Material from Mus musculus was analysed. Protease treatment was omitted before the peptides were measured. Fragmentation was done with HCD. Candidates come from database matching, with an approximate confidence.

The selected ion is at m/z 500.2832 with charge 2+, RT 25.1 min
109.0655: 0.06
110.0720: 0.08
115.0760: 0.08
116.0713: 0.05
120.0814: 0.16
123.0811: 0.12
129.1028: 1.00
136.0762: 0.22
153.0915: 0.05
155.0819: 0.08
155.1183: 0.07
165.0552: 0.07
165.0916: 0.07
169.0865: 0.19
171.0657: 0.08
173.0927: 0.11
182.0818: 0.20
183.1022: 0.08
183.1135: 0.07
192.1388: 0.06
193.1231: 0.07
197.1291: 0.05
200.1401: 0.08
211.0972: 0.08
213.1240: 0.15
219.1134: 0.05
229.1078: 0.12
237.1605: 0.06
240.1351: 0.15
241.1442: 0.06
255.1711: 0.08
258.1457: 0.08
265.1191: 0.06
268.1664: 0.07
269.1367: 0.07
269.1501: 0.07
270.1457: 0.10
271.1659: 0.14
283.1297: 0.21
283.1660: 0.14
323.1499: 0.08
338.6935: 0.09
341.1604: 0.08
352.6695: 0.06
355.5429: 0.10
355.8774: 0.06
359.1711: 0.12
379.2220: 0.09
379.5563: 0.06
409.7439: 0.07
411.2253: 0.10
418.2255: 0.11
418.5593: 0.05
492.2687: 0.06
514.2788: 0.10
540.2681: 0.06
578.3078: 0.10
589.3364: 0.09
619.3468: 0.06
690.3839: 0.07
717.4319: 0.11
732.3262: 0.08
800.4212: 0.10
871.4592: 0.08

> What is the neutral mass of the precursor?
The expression (m/z − 1.00728) × 2 evaluates to 998.552 Da.

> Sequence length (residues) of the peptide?
Residue count: 8.

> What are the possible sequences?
{"KAFLEKTY": "confident"}

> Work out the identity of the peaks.
120.0814 F immonium, 136.0762 Y immonium, 182.0818 y1, 183.1135 b2-NH3, 200.1401 b2, 265.1191 y2-H2O, 283.1297 y2, 409.7439 b7++, 411.2253 y3, 540.2681 y4, 589.3364 b5, 717.4319 b6, 800.4212 y6, 871.4592 y7